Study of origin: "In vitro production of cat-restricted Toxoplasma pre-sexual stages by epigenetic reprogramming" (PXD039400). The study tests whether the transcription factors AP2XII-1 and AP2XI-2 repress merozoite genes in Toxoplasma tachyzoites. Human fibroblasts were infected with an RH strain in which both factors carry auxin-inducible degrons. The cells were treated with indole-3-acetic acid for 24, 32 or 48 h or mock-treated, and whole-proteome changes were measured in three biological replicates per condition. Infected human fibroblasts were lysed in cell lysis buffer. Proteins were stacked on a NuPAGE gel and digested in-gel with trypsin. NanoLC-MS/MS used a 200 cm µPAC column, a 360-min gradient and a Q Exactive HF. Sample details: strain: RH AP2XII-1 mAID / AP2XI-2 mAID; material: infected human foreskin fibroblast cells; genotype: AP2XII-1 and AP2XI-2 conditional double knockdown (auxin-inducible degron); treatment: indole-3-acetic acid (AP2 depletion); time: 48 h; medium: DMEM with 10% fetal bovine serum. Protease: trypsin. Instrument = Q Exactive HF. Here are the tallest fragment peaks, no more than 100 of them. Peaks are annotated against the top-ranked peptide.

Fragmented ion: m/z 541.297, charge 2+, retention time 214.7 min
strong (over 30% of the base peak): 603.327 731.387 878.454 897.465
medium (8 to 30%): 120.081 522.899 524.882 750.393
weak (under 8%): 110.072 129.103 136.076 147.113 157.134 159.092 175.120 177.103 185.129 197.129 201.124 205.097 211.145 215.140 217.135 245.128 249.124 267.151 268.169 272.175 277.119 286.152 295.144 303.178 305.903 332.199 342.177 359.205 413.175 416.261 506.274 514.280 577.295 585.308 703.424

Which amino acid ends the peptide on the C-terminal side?
R (arginine).

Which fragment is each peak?
ion	m/z
y5	603.327
y7	897.465
y6	750.393
Imm-F	120.081
y3	359.205
y1	175.120
y3-17	342.177
int(FF-28)	267.151
b2	185.129
a2	157.134
y4	506.274
b3	332.199
y2-17	245.128
int(FF)	295.144

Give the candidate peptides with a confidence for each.
1. ALFFPFPSR - near certain

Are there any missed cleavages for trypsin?
Zero.

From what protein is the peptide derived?
Phosphoglycerate mutase domain-containing protein (BN1205_044500, V4ZM04, Toxoplasma gondii), residues 497 to 505.